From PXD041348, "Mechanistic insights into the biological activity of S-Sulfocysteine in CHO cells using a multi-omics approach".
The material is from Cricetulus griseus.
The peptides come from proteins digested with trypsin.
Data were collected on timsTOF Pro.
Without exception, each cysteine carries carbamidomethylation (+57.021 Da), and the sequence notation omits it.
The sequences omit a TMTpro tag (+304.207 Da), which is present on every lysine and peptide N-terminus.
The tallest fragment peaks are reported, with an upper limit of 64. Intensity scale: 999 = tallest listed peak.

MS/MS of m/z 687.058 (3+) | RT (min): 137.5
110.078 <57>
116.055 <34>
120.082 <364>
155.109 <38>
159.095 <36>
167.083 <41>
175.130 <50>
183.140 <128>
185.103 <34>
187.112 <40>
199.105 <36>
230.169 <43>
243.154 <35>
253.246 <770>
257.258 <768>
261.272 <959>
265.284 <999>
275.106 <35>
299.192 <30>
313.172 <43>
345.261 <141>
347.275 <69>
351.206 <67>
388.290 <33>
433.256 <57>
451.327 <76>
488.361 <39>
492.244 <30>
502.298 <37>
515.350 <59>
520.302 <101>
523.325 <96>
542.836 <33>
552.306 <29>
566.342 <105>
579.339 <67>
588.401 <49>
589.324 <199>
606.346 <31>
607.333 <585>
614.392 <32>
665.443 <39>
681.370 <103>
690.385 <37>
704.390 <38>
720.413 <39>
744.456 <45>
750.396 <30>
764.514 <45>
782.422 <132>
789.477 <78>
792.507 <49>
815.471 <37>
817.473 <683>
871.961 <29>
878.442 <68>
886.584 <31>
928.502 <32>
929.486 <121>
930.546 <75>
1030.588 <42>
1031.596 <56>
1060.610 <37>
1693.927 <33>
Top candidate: GASSPLITVFTDDK, confident
Molecular formula: C80[13C]14H153N17[15N]4O29; Monoisotopic mass: 2058.1494 Da; Matched intensity: 34%; Bonds covered: 11 of 13; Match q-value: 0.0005; Protein's organism: Cricetulus griseus; Observed mass: 2058.152 Da
Peaks accounted for: 120.082 immonium F, 451.327 y1, 502.298 b3-18, 520.302 b3, 566.342 y2, 579.339 a4, 589.324 b4-18, 607.333 b4, 681.370 y3, 704.390 b5, 782.422 y4, 789.477 a6, 817.473 b6, 929.486 y5, 930.546 b7, 1031.596 b8